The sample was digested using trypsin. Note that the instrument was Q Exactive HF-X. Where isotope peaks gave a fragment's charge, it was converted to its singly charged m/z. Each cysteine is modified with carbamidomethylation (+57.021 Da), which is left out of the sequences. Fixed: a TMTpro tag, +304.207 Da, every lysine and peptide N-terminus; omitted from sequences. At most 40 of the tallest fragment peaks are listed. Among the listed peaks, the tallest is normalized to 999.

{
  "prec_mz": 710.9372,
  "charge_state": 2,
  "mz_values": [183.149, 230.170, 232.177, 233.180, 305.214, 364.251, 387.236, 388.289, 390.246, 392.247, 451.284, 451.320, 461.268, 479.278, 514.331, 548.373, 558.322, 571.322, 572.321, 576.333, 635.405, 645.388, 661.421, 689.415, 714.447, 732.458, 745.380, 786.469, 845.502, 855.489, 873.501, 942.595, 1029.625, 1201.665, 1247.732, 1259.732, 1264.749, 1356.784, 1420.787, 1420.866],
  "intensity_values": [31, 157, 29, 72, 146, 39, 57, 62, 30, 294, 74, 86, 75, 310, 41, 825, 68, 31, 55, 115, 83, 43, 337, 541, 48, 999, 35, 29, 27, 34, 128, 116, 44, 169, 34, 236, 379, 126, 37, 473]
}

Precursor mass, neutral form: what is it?
Multiplying (m/z − 1.00728) by 2 gives a neutral mass of 1419.860 Da.

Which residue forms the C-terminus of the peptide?
Lysine, written K.

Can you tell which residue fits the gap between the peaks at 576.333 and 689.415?
For a gap of 113.082, the match is leucine or isoleucine (L/I), with residue mass 113.084.

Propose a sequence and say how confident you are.
SSPIPSPK
Chance of being right: 0.99

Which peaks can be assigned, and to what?
| m/z | ion |
|---|---|
| 305.214 | tag ion |
| 364.251 | a1 |
| 392.247 | b1 |
| 451.284 | a2 |
| 451.320 | y1 |
| 461.268 | b2-H2O |
| 479.278 | b2 |
| 548.373 | y2 |
| 558.322 | b3-H2O |
| 576.333 | b3 |
| 635.405 | y3 |
| 661.421 | a4 |
| 689.415 | b4 |
| 714.447 | y4-H2O |
| 732.458 | y4 |
| 786.469 | b5 |
| 845.502 | a6 |
| 855.489 | b6-H2O |
| 873.501 | b6 |
| 942.595 | y6 |
| 1029.625 | y7 |
| 1420.866 | prec |